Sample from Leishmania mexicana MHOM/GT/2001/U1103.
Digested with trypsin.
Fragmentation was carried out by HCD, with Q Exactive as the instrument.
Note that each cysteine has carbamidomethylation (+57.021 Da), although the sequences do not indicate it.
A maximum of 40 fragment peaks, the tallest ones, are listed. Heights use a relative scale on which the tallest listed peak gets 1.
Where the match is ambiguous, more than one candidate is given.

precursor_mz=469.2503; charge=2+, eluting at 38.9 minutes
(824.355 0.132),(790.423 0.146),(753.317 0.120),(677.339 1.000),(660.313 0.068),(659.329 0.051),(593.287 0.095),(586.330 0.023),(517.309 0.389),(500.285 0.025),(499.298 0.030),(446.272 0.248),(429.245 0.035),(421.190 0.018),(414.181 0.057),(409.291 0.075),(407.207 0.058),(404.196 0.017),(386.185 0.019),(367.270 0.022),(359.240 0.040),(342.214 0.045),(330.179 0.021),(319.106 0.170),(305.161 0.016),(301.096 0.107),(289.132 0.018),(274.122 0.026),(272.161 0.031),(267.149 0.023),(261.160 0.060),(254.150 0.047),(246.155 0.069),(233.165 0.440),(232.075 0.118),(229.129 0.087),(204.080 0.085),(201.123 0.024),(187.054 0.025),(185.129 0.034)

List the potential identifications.
1) FLCASLAR: 0.99

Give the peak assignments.
internal LA (185.129); internal SL (201.123); internal CA-CO (204.080); y2-NH3 (229.129); internal CA (232.075); a2 (233.165); y2 (246.155); internal ASL-H2O (254.150); b2 (261.160); internal ASL (272.161); internal LC (274.122); internal CAS-H2O (301.096); internal CAS (319.106); y3-NH3 (342.214); y3 (359.240); b3 (421.190); y4-NH3 (429.245); y4 (446.272); y5-H2O (499.298); y5-NH3 (500.285); y5 (517.309); y6-H2O (659.329); y6-NH3 (660.313); y6 (677.339); y7 (790.423)

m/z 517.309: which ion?
The signal at m/z 517.309 corresponds to y5, namely the last 5 residues (ASLAR), charge 1+.